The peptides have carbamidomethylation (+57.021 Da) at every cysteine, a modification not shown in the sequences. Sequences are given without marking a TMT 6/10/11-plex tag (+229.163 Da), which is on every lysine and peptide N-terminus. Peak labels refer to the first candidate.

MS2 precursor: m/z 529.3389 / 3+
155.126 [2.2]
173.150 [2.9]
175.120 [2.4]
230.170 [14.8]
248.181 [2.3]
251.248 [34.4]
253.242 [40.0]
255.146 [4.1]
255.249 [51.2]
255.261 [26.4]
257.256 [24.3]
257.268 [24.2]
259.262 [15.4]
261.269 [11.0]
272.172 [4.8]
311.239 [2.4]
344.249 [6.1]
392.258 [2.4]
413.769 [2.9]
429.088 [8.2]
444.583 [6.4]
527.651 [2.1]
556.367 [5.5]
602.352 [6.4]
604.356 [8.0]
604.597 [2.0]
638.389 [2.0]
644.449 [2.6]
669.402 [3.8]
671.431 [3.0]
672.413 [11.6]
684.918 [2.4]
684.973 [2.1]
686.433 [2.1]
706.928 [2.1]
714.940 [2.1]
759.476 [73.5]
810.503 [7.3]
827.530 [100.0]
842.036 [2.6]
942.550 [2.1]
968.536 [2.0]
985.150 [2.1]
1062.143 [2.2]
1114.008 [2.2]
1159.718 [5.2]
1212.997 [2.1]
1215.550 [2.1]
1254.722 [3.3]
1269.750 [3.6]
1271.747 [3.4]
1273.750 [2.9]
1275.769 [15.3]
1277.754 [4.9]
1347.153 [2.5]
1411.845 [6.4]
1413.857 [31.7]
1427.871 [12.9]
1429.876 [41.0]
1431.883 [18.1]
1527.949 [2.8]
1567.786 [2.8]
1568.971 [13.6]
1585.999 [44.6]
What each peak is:
- y1, 175.12
- cleaved tag, 230.17
- y2-NH3, 255.15
- y2, 272.17
- internal PTK, 556.37
- b2, 644.45
- b3, 759.48
- y5-NH3, 810.50
- y5, 827.53
- y6, 942.55
- precursor, 1586.00
Call: GKDPTKPR (confidence 90%)
Mods: only the fixed ones | Theoretical neutral mass: 1584.9920 Da | Error: +1.8 ppm | Intensity explained: 34% | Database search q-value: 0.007 | Neutral mass: 1584.995 Da

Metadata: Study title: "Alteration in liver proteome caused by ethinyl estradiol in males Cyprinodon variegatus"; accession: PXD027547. The sample derives from Cyprinodon variegatus. Conditions of this sample: run type: fraction series; material: liver; sex: male; TMT mix: 5 ethinyl estradiol 100 ng/L pools and 5 solvent control (DMSO) pools; time: 7 days exposure. Protease: trypsin. Run on LTQ Orbitrap Elite.